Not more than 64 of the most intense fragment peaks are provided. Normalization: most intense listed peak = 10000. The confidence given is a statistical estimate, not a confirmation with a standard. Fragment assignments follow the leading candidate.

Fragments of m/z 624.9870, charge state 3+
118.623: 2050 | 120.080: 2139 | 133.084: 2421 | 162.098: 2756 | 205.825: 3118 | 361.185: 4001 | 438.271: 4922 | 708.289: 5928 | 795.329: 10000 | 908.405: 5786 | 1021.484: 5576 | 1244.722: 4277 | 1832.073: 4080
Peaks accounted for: {"y3 +GER": 361.185, "y6 +MSE": 708.289, "y7 +S": 795.329, "y8 +L": 908.405, "y9 +I": 1021.484}
Sequence: NAAGTPLVQILSMSEGER
Certainty: 90%
Chemical formula: C78H133N23O28S | Precursor mass error: -1.0 ppm | Intensity explained: 55% | Cleavages seen: 5 of 17 | Measured neutral mass: 1871.939 Da

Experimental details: The sample was prepared from Arabidopsis thaliana. The peptides result from digestion with trypsin. Measured on Orbitrap Eclipse (HCD).